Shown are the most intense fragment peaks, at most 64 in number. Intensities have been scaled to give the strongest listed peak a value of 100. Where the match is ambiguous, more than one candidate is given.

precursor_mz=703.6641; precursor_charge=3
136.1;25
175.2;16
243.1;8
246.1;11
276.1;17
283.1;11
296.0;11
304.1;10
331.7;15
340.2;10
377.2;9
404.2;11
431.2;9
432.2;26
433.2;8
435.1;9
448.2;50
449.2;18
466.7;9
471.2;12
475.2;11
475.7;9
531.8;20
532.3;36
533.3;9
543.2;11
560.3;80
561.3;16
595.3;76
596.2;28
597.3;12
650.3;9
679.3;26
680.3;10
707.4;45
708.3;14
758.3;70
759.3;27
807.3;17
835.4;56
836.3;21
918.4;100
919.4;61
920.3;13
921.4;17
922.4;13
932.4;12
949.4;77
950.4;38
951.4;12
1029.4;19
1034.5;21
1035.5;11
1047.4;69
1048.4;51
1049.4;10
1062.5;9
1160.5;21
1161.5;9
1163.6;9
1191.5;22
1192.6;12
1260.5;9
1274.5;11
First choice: RFQQFQNLEC[+57.0215]YFAMAR
Probability correct: 0.99
Theoretical neutral mass: 2107.9720 Da | Error: -0.7 ppm | Explained intensity: 81% | Backbone bonds with an ion: 14 of 15 | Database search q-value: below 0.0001 | From protein: 5-methyltetrahydropteroyltriglutamate--homocysteine methyltransferase (metE, Q117R7) | Neutral mass: 2107.970 Da
Assignments:
Y immonium	136.1
y1	175.2
y2	246.1
a2	276.1
b2	304.1
y3	377.2
a3	404.2
y4-NH3	431.2
b3	432.2
b3 isotope	433.2
y4	448.2
y4 isotope	449.2
b7++	475.2
b8++	532.3
b4-NH3	543.2
b4	560.3
b4 isotope	561.3
y5	595.3
a5	679.3
b5	707.4
b5 isotope	708.3
y6	758.3
y6 isotope	759.3
b6	835.4
b6 isotope	836.3
y7	918.4
y7 isotope	919.4
a7	921.4
b14++ or b7-NH3	932.4
b7	949.4
b7 isotope	950.4
y8-H2O	1029.4
y8	1047.4
y8 isotope	1048.4
b8	1062.5
y9	1160.5
y9 isotope	1161.5
b9	1191.5
b9 isotope	1192.6
y10	1274.5

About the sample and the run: The specimen is from Trichodesmium erythraeum IMS101. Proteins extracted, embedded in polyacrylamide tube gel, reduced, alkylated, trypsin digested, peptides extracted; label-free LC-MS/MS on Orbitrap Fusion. Sample details: strain: IMS101. Peptides were generated by digestion with trypsin. Instrument of acquisition: Orbitrap Fusion. Expect fragment mass errors of up to 0.5 m/z.